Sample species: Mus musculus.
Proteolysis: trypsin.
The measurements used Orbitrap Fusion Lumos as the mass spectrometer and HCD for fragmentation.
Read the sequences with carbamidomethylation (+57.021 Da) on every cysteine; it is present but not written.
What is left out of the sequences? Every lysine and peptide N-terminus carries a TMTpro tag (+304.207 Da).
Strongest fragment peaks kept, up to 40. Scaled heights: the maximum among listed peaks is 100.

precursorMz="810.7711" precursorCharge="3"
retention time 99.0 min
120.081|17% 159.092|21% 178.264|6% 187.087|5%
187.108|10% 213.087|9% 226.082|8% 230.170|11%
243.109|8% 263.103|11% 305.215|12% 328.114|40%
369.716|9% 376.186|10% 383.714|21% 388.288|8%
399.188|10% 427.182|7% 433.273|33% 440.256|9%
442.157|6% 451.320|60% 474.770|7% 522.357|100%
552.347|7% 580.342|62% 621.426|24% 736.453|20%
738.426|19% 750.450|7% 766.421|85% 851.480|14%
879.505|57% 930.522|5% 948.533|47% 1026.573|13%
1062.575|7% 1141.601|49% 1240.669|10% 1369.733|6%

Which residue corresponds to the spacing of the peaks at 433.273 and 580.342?
The interval measures 147.069 and matches phenylalanine (F), residue mass 147.068.

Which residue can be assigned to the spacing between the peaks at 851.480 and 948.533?
A residue mass of 97.053, that of proline (P), matches the observed gap of 97.053.

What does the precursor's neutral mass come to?
Subtract 1.00728 from the m/z and multiply the result by 3: 2429.291 Da.

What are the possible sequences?
QFWIFDVQNPDDVAK (confidence 99%)

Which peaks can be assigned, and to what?
120.081 immonium F | 159.092 immonium W | 213.087 internal PD | 243.109 internal QN | 263.103 internal FD | 305.215 cleaved tag | 328.114 internal PDD | 376.186 internal IFD | 427.182 internal PDDV | 433.273 b1 | 442.157 internal NPDD | 451.320 y1 | 474.770 y6²⁺ | 522.357 y2 | 552.347 a2 | 580.342 b2 | 621.426 y3 | 736.453 y4 | 738.426 a3 | 766.421 b3 | 851.480 y5 | 879.505 b4 | 930.522 y6-H2O | 948.533 y6 | 1026.573 b5 | 1062.575 y7 | 1141.601 b6 | 1240.669 b7